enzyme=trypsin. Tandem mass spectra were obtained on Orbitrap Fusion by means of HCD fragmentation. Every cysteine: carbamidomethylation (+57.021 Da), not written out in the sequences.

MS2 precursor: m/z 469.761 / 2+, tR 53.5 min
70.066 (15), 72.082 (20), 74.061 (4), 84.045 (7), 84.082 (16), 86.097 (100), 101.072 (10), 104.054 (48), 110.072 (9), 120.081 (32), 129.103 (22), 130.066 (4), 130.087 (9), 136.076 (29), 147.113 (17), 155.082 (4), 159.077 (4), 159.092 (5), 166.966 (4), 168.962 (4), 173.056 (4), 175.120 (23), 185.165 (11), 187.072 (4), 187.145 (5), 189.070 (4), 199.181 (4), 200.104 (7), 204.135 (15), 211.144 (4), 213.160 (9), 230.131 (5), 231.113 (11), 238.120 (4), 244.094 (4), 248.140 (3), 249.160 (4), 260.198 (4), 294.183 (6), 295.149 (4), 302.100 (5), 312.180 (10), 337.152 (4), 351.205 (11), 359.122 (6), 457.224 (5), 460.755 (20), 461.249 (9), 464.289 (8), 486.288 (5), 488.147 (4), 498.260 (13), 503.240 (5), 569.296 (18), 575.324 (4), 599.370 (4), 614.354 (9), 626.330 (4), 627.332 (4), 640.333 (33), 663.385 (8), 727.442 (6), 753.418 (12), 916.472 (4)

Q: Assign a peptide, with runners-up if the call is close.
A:
1) QFAQLFGK [0.99]

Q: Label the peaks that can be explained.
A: y1 = 147.11, y2 = 204.14, y3 = 351.21, y4 = 464.29, y6 = 663.39, y1-H2O = 129.10, y1-NH3 = 130.09, y5-NH3 = 575.32, b4-H2O = 457.22, a1 = 101.07, a2 = 248.14, precursor-H2O^2 = 460.76, precursor-NH3^2 = 461.25, immonium Q-NH3 = 84.05, immonium K-NH3 = 84.08, immonium L/I = 86.10, immonium F = 120.08
Apparently also in the isolation window: MGDADYLAAWHR (3+), giving y1 = 175.12, b2 = 189.07, y2 = 312.18, y3 = 498.26, y4 = 569.30, y5 = 640.33, y6 = 753.42